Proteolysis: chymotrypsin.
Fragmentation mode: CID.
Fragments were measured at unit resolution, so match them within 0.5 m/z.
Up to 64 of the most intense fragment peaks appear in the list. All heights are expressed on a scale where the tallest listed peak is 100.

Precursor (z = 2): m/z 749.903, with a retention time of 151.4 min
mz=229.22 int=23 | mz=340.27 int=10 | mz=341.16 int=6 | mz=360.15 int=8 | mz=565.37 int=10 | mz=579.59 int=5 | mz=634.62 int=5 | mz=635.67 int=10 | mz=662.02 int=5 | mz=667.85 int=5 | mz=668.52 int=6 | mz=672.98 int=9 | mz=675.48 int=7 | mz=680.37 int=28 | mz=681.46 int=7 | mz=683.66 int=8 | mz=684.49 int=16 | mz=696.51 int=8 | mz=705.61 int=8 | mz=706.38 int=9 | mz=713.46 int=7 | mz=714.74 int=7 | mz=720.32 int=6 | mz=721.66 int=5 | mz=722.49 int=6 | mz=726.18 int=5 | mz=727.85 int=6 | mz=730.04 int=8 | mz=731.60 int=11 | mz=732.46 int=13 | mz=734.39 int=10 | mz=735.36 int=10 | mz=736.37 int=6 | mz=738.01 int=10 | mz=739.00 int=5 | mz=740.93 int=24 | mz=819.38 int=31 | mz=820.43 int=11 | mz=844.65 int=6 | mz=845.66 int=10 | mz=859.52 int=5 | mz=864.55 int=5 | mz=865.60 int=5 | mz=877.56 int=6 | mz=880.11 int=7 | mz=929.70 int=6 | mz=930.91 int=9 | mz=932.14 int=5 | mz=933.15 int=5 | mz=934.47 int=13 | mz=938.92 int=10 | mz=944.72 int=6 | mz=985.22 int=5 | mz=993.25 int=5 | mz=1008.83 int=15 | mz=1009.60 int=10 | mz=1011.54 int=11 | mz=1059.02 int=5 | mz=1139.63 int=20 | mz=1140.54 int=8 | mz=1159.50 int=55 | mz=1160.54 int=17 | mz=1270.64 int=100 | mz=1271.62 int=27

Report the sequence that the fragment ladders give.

The precursor ion at m/z 749.903 carries charge 2+, so its neutral mass is 1497.791 Da.

y series (read from the C-terminus; start 19.018, water plus a proton):
y2 229.22: +210.20 = maybe L/I + P; order not shown
y3 360.15: +130.93 = M
y ion 722.49: +362.34 = a gap, not read here
y ion 819.38: +96.89 = P
y ion 934.47: +115.09 = D
y ion 1159.50: +225.03 = maybe K/Q + P; order not shown
Subtract the last y ion from the whole peptide (MH+): 339.30 = a gap, not read here

b ladder as read from the N-terminus, with a proton (1.007) as the base:
b ion 340.27: +339.26 = a gap, not read here
b ion 565.37: +225.10 = maybe K/Q + P; order not shown
b ion 680.37: +115.00 = D
b ion 864.55: +184.18 = maybe A + L/I, or P + S; order not shown
b ion 1011.54: +146.99 = F
b ion 1139.63: +128.09 = K/Q
b ion 1270.64: +131.01 = M
Subtract the last b ion from the whole peptide (MH+, less water): 210.15 = maybe L/I + P; order not shown

Given the precursor mass, the b ion at 864.55 and the y ion at 722.49 break bonds that are 87.23 apart: S

These singly charged ions give only part of the sequence: <339.26><225.10>DPSF(K/Q)M<210.20>.

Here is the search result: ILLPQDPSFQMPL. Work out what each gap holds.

The gap of 339.26 is ILL, calculated 339.252.
The gap of 225.10 is PQ, calculated 225.111.
The gap of 210.20 is PL, calculated 210.137.
Whole peptide: calculated 1497.790 Da, measured 1497.791.

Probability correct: 0.99
Ions assigned: b11 1270.64; y10 1159.50; y7 819.38; b6 680.37; b11 isotope 1271.62; precursor-H2O++ 740.93; y2 229.22; b10 1139.63; y10 isotope 1160.54; y8 934.47; y7 isotope 820.43; b9 1011.54; b3 340.27; b5 565.37; b10 isotope 1140.54; y3 360.15; b6 isotope 681.46; y6 722.49; b8 864.55